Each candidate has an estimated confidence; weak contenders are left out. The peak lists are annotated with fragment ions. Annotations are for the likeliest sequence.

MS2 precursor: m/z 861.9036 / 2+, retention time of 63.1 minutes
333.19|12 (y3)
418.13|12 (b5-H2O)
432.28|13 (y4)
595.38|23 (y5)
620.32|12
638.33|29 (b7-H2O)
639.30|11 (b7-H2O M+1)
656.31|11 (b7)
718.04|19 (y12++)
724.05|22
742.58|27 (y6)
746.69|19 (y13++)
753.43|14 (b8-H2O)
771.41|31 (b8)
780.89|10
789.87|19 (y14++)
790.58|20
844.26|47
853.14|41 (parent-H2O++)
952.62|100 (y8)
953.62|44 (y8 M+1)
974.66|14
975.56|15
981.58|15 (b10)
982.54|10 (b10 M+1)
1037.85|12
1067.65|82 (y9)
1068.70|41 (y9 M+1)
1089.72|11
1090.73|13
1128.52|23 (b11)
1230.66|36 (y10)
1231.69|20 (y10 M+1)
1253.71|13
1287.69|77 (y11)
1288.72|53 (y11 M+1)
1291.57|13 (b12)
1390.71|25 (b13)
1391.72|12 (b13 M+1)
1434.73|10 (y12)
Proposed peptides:
#1 GSSGFGYDPIFYVGEK, 99%
Theoretical neutral mass: 1721.7937 Da
Precursor error: -0.6 ppm
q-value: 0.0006
Neutral mass: 1721.793 Da
Residues whose order the peaks leave open: G1-S2, P9-I10, G14-K16

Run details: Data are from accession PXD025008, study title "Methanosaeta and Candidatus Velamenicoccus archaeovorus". Sample conditions: run type: fraction series; organism: Methanosaeta and Candidatus Velamenicoccus archaeovorus (enrichment culture); material: cells; medium: methanogenic medium with limonene as carbon source; fraction: gel slice 10. The proteins had been digested by trypsin. The measurements used LTQ Orbitrap Velos as the mass spectrometer and CID for fragmentation. Expect fragment mass errors of up to 0.5 m/z.